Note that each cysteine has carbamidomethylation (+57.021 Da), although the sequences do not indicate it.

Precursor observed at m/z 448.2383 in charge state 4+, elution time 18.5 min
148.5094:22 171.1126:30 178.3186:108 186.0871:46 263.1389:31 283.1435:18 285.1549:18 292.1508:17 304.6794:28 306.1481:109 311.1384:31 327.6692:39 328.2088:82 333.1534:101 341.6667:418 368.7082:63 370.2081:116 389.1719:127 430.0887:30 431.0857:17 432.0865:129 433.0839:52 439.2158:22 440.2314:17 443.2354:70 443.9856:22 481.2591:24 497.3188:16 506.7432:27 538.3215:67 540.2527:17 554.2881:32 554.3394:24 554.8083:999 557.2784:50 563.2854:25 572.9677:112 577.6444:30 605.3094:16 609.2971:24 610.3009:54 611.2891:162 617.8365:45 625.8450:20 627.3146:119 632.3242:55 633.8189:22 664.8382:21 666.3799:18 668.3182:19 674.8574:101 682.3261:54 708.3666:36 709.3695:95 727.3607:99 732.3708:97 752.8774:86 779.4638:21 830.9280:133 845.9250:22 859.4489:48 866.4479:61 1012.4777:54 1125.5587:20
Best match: GRPDNAAPTDLQGPPRK
P(correct): 99%
Modified residues: none
Formula: C75H124N26O25
Calculated monoisotopic mass: 1788.9231 Da
Precursor error: +0.6 ppm
Matched intensity: 70%
Bond coverage: 12 of 16
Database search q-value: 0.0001
Measured neutral mass: 1788.924 Da
Order taken from the database: R2-P3, P8-D10
Annotated peaks: y4 497.3188 | y5 554.3394 | y10 2+ 554.8083 | y10 3+ 370.2081 | y12 2+ 625.8450 | z5 538.3215 | z6 666.3799 | z7 779.4638 | z12 2+ 617.8365 | z13 2+ 674.8574 | z14 2+ 732.3708 | z16 3+ 572.9677 | b5 540.2527 | b6 611.2891 | b6 2+ 306.1481 | b7 682.3261 | b7 2+ 341.6667 | c3 328.2088 | c4 443.2354 | c5 557.2784 | c10 1012.4777 | c10 2+ 506.7432 | c11 1125.5587 | c11 2+ 563.2854 | c12 2+ 627.3146 | c15 2+ 752.8774 | c16 2+ 830.9280 | c16 3+ 554.2881 | b7-NH3 2+ 333.1534 | parent-NH3 4+ 443.9856 | internal NA 186.0871

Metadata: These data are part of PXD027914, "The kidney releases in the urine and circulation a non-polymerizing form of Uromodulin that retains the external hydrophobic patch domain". The study asks whether a non-polymerizing form of uromodulin that keeps the external hydrophobic patch (THP+EHP) exists in urine and serum. Uromodulin was immunoprecipitated from human urine (after removing polymerizing THP) or from serum and digested with trypsin or chymotrypsin to map its C terminus by LC-MS/MS with different fragmentation modes. Experimental condition: organism: Homo sapiens; method: Orbitrap Fusion Lumos, trypsin digest, EThcD. Proteolytic enzyme: trypsin. Note that fragmentation was by EThcD.